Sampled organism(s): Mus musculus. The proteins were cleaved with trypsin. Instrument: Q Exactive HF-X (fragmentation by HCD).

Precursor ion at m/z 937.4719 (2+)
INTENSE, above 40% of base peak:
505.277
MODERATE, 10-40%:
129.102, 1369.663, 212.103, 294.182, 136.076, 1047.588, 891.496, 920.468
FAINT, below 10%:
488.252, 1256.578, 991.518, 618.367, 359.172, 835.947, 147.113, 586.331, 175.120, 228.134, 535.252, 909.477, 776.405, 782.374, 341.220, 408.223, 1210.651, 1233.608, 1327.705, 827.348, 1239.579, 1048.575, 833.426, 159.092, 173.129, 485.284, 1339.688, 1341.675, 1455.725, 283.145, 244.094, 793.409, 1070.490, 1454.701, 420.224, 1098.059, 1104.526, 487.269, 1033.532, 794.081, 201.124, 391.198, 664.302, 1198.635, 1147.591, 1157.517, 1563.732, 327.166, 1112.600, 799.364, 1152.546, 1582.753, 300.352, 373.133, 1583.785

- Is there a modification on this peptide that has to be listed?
  No, none to report.

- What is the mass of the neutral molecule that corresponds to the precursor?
  1872.929 Da, calculated as (m/z − 1.00728) × 2.

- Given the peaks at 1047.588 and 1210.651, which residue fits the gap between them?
  They sit 163.063 apart, and that matches tyrosine (Y) (residue mass 163.063).

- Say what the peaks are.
  147.113 y1; 294.182 y2; 408.223 y3; 505.277 y4; 618.367 y5; 891.496 y8; 1047.588 y10; 1210.651 y11; 1339.688 y12; 1454.701 y13; 1582.753 y14; 420.224 b3; 535.252 b4; 664.302 b5; 827.348 b6; 1070.490 b9; 1157.517 b10; 1256.578 b11; 1369.663 b12; 129.102 y1-H2O; 391.198 y3-NH3; 488.252 y4-NH3; 487.269 y9-NH3++; 1563.732 b14-NH3; 782.374 b14-NH3++; 799.364 a6; 1341.675 a12; 212.103 PN internal; 244.094 QD internal; 359.172 PNF internal; 373.133 QDE internal; 136.076 immonium Y

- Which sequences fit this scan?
  1. KYQDEYGVSSVIPNFK, 0.99

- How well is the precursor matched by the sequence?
  The deviation from the calculated m/z of 937.4702 is +1.8 ppm.